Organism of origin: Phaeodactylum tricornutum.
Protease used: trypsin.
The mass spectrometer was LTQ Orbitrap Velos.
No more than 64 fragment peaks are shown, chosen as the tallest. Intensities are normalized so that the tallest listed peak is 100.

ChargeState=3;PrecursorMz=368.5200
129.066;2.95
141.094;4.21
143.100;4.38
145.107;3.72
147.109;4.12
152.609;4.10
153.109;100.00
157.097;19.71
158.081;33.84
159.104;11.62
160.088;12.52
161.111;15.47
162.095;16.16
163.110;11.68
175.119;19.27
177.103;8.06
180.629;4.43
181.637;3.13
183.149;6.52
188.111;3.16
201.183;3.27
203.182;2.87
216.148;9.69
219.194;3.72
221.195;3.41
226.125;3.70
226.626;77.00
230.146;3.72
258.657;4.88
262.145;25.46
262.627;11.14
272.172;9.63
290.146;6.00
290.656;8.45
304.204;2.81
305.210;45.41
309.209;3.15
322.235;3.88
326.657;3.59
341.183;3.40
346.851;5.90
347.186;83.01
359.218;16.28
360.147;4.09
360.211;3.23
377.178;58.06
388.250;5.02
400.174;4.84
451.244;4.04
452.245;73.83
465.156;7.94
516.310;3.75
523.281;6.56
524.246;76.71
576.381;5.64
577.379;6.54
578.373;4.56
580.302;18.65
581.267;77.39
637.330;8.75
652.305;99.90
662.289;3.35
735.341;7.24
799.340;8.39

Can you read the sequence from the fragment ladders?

With a charge of 3+, the precursor at m/z 368.5200 amounts to 1102.538 Da as a neutral molecule.

The y-ion series, read from the C-terminus, with a start of 19.018 (water plus a proton):
y1 175.119: +156.101 = R
y2 290.146: +115.027 = D
y3 377.178: +87.032 = S
y4 524.246: +147.068 = F
y5 581.267: +57.021 = G
y6 652.305: +71.038 = A
MH+ - last y ion: 451.24 = M(+15.99) with the terminal +304.21

Take a proton (1.007) as the start and read the b series from the N-terminus:
b1 452.245: +451.238 = M(+15.99) with the terminal +304.21
b2 523.281: +71.036 = A
b3 580.302: +57.021 = G

The peptide that matches is [+304.2054]-M[+15.9949]AGFSDR, with a calculated mass of 1102.538 Da.

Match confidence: secure, 99%
Peak identities: 129.066 = int AG; 175.119 = y1; 262.627 = y4(2+); 290.146 = y2; 305.210 = cleaved tag; 326.657 = y6(2+); 347.186 = p-64(3+); 377.178 = y3; 452.245 = b1; 516.310 = b3-64; 523.281 = b2; 524.246 = y4; 580.302 = b3; 581.267 = y5; 652.305 = y6